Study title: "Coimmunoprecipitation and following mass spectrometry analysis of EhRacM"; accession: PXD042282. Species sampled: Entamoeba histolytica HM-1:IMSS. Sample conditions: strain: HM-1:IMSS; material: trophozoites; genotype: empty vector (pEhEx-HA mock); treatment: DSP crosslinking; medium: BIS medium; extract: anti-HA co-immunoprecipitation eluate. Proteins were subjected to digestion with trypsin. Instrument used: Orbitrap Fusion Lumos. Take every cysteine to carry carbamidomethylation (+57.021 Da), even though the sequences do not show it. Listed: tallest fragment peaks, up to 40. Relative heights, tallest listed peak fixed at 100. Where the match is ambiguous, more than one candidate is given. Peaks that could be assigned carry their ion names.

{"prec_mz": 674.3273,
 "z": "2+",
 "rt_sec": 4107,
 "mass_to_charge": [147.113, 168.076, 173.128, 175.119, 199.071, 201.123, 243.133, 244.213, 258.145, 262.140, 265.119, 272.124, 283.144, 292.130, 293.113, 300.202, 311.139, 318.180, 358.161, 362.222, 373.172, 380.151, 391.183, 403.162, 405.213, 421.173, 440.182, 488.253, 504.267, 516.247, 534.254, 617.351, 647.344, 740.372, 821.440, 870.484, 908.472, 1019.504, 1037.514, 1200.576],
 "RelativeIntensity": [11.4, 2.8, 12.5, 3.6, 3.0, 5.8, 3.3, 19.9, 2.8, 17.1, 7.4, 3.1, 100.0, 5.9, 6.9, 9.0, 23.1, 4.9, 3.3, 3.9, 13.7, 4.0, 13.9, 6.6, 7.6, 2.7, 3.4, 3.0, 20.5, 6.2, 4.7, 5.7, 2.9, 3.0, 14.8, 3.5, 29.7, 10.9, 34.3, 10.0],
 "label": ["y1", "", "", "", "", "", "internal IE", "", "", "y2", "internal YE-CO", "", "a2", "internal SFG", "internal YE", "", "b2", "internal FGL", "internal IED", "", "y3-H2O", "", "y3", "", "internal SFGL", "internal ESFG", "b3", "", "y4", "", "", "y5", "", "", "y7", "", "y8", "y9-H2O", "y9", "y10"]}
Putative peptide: FYESFGLIEDK
Confidence in the match: near certain
PTMs: none
Molecular formula: C64H90N12O20
Monoisotopic mass: 1346.6394 Da
Precursor mass error: +0.5 ppm
Share of listed intensity explained: 78%
Cleavages seen: 9 of 10
Taxon: Entamoeba histolytica
Observed mass: 1346.640 Da